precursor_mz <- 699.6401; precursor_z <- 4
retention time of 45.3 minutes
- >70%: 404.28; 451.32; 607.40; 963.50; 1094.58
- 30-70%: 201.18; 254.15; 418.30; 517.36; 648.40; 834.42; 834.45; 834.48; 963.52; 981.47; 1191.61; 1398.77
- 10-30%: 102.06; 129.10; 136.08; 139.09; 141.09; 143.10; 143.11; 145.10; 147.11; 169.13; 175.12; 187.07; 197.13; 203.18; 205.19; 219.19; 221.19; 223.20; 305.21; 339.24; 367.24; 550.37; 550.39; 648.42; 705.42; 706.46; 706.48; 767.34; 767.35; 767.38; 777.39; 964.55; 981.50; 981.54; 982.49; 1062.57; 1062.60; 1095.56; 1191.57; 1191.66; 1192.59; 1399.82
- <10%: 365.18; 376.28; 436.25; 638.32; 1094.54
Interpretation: [iTRAQ8plex]-VIMGEEVEPVGLMTGSGVVGVK[iTRAQ8plex]
Assignment confidence: 0.99
Modifications: an iTRAQ 8-plex tag on the N-terminus and an iTRAQ 8-plex tag on K22
Chemical formula: C109[13C]14H211N29[15N]2O37S2
Theoretical neutral mass: 2794.5434 Da
Error: -4.3 ppm
Backbone bonds with an ion: 12 of 21
Taxon: Felis catus
Observed mass: 2794.531 Da
Stretches of unproven order: P9-V18
Peak labels: 451.32 is y1, 550.39 is y2, 607.40 is y3, 706.48 is y4, 981.54 is y17++, 404.28 is b1, 517.36 is b2, 648.40 is b3, 705.42 is b4, 834.48 is b5, 963.52 is b6, 1062.57 is b7, 1191.61 is b8, 376.28 is a1, 254.15 is internal PVG, 305.21 is cleaved tag

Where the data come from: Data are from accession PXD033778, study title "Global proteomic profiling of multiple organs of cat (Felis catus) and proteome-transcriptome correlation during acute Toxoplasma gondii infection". The sample comes from Felis catus. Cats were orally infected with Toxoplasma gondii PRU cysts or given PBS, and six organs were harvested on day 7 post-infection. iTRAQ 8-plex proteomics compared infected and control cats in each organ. Experimental condition: time: 7 days post-infection. Digest: trypsin. What were the spectra measured on? TripleTOF 5600.